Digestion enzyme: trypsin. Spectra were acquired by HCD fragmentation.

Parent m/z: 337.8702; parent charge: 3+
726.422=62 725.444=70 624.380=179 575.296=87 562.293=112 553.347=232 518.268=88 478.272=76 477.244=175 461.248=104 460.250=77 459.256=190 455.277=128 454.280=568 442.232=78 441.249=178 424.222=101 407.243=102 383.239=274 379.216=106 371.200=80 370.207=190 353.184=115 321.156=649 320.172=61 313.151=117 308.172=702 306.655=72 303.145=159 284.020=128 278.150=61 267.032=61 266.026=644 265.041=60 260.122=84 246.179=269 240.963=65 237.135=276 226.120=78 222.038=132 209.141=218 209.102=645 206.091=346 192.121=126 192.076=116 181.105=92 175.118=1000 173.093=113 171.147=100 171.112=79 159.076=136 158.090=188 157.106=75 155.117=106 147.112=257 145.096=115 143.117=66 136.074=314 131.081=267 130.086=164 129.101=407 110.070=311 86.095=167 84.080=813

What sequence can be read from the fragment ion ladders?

Given a precursor m/z of 337.8702 and a charge of 3+, the neutral mass equals 1010.589 Da.

Reading from the C-terminal end, the y series starts at water plus a proton (19.018):
y1 147.112: +128.094 = K
y2 246.179: +99.067 = V
y3 383.239: +137.060 = H
y4 454.280: +71.041 = A
y5 553.347: +99.067 = V
y6 624.380: +71.033 = A
y7 725.444: +101.064 = T
Whole peptide (MH+) minus the last y ion: 286.15 = a stretch of undetermined residues

The steps fix [gap 286.15]TAVAHVK, where a mass stands for residues that they leave open.

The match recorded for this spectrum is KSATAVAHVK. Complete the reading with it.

KSA accounts for the 286.15 gap (calc. 286.164).
Calculated mass 1010.587 Da; observed 1010.589 Da.

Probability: 99%
Peak labels: 84.080 is imm. K-17, 110.070 is imm. H, 129.101 is y_1-18, 130.086 is y_1-17, 147.112 is y_1, 192.121 is y_3^2+, 246.179 is y_2, 260.122 is internal SAT, 308.172 is internal VAH, 370.207 is b_4-18, 371.200 is b_4-17, 383.239 is y_3, 441.249 is b_5-18, 442.232 is b_5-17, 454.280 is y_4, 459.256 is b_5, 553.347 is y_5, 624.380 is y_6, 725.444 is y_7